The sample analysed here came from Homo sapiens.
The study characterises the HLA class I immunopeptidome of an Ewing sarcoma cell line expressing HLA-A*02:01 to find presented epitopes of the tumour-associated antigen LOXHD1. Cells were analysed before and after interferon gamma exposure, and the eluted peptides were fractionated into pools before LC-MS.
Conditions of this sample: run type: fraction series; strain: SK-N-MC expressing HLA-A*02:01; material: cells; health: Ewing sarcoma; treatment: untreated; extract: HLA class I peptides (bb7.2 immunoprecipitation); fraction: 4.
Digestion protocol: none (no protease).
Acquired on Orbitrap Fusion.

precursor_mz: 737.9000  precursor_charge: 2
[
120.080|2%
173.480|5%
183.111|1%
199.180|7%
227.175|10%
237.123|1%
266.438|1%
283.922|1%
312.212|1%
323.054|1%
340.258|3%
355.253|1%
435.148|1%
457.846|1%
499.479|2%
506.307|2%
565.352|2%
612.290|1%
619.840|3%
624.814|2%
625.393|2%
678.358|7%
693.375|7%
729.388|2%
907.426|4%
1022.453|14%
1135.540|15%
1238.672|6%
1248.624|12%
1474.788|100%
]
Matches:
* ILILDNDGDRLFA (very high, 99%)
Mods: none | Theoretical neutral mass: 1473.7827 Da | Precursor error: +1.8 ppm | Matched intensity: 90% | Backbone bonds with an ion: 8 of 12 | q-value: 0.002 | Protein: Coatomer subunit zeta-1 (COPZ1, P61923) | Location: 16-28 | Measured neutral mass: 1473.785 Da | Stretches of unproven order: N6-D7, G8-D9, R10-L11
Peaks accounted for:
m/z 237.123: y2
m/z 506.307: y4
m/z 678.358: y6
m/z 907.426: y8
m/z 1022.453: y9
m/z 1135.540: y10
m/z 1248.624: y11
m/z 624.814: y11(2+)
m/z 227.175: b2
m/z 340.258: b3
m/z 1238.672: b11
m/z 619.840: b11(2+)
m/z 693.375: b12(2+)
m/z 199.180: a2
m/z 729.388: parent-NH3(2+)
m/z 1474.788: parent
m/z 120.080: immonium F